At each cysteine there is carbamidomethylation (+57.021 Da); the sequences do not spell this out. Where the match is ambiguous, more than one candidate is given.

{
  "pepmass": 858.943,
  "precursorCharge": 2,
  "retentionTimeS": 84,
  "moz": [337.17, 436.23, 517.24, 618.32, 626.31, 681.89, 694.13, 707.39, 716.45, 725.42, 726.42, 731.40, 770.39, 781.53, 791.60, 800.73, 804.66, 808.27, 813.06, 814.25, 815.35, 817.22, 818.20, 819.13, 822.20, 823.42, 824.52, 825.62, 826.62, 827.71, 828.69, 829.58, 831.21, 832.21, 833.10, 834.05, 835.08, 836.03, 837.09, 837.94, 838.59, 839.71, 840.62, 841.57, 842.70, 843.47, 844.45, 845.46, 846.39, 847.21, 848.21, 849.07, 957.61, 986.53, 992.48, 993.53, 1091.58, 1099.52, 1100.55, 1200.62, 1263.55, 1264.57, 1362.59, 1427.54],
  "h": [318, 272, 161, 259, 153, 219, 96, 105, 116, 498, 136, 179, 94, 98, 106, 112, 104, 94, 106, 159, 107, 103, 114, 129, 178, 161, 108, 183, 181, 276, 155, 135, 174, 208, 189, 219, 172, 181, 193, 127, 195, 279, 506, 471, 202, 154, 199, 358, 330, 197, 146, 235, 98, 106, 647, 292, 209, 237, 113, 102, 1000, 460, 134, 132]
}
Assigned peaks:
517.24,y4+
618.32,y5+
731.40,y6+
845.46,y7+
992.48,y8+
1091.58,y9+
1263.55,y11+
1362.59,y12+
681.89,y12++
626.31,b7+
725.42,b8+
986.53,b10+
1099.52,b11+
1200.62,b12+
337.17,b4-H2O+
436.23,b5-H2O+
707.39,b8-H2O+
844.45,a9+
726.42,b8+ isotope
993.53,y8+ isotope
1100.55,b11+ isotope
1264.57,y11+ isotope
First choice: [Delta:H(2)C(2)]-AGLSVDGVFNLTNIDR
Assignment confidence: moderate

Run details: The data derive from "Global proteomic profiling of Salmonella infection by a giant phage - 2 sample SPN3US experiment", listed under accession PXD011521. Protease: trypsin. MS/MS acquired on LTQ Orbitrap Velos. MS2 resolution: low (0.5 m/z tolerance).